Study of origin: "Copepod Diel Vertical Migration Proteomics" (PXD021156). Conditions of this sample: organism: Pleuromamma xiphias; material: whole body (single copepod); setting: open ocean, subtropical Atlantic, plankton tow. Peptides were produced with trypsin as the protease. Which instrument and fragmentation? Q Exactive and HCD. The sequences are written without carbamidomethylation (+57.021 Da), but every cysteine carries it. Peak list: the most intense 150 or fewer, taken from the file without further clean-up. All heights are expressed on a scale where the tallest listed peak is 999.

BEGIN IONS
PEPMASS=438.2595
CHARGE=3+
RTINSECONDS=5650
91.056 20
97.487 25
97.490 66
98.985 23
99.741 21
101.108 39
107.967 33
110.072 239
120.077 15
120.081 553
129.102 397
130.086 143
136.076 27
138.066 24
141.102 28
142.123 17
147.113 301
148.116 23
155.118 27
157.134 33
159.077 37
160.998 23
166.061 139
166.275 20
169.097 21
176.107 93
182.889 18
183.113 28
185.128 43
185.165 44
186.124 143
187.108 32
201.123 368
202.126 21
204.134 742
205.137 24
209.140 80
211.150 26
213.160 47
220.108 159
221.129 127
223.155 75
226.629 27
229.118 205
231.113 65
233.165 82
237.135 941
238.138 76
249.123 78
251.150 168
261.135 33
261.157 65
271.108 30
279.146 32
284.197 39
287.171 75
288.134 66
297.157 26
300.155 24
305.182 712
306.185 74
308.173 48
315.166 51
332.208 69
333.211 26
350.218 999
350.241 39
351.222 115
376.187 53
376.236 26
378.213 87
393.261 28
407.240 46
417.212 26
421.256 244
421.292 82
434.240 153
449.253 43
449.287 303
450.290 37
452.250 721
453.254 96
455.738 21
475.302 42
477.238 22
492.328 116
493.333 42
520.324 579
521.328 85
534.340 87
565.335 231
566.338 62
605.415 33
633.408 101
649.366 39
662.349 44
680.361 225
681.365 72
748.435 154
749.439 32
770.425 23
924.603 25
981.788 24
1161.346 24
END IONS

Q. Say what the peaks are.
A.
101.11	imm. K
110.07	imm. H
120.08	imm. F
129.10	y(1)-H2O
130.09	y(1)-NH3
147.11	y(1)
148.12	y(1) iso1
159.08	TG internal
186.12	y(2)-H2O
187.11	y(2)-NH3
201.12	ID-CO internal
202.13	ID-CO internal iso1
204.13	y(2)
205.14	y(2) iso1
209.14	a(2)
221.13	FT-CO internal
223.16	HL-CO internal
226.63	y(4)++
229.12	ID internal
231.11	FT-H2O internal
233.17	LF-CO internal
237.14	b(2)
238.14	b(2) iso1
249.12	FT internal
251.15	HL internal
261.16	LF internal
284.20	LIG internal
287.17	y(3)-H2O
305.18	y(3)
306.19	y(3) iso1
332.21	b(3)-H2O
333.21	b(3)-H2O iso1
350.22	b(3)
351.22	b(3) iso1
376.19	DLF internal
421.26	HLIG internal
434.24	y(4)-H2O
452.25	y(4)
453.25	y(4) iso1
477.24	DLFT internal
492.33	a(5)
493.33	a(5) iso1
520.32	b(5)
521.33	b(5) iso1
565.34	y(5)
566.34	y(5) iso1
605.42	a(6)
633.41	b(6)
662.35	y(6)-H2O
680.36	y(6)
681.37	y(6) iso1
748.44	b(7)
749.44	b(7) iso1

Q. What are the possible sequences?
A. VHLIGIDLFTGK
P(correct): 99%
Close rivals: none found

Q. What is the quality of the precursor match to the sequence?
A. Computed m/z 438.2590, giving +1.2 ppm error.

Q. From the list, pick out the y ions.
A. y1, y2, y3, y4, y5 and y6.

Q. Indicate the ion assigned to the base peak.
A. The signal at m/z 350.218 corresponds to b(3), namely the first 3 residues (VHL), charge 1+.

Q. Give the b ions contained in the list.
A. b2, b3, b5, b6 and b7.